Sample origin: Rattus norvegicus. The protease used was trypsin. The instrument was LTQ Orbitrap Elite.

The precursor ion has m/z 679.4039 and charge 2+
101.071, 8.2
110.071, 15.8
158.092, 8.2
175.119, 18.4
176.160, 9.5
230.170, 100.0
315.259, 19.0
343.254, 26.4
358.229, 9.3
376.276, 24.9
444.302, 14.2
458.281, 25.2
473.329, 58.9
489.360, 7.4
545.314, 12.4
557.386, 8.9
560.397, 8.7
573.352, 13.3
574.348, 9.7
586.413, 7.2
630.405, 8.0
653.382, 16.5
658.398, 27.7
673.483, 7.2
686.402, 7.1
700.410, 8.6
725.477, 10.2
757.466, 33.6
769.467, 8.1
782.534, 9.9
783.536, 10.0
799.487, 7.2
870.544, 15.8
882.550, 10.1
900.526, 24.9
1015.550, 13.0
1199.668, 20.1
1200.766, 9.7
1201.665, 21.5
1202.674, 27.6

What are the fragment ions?
175.119  y(1)+ +R
700.410  y(6)+
900.526  y(8)+ +SI
1015.550  y(9)+ +D
343.254  b(1)+ +(+229.16)-L
458.281  b(2)+ +D
545.314  b(3)+ +S
658.398  b(4)+ +I
757.466  b(5)+ +V
870.544  b(6)+ +I
158.092  y(1)-NH3+
315.259  a(1)+
630.405  a(4)+
101.071  imm Q
230.170  intact tag

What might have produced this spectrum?
(+229.16)-LDSIVIQQGR
Confidence: 0.99

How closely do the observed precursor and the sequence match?
The calculated value is m/z 679.4037, and the resulting error is +0.3 ppm.

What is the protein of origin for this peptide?
SWI/SNF related, matrix associated, actin dependent regulator of chromatin, subfamily a, member 1 (Smarca1, A0A8I5YCJ3), residues 634 to 643; it is shared, with other genes numbering 1.

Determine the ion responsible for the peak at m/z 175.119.
You are looking at y(1)+ at m/z 175.119, which corresponds to the last residue (R), charge 1+.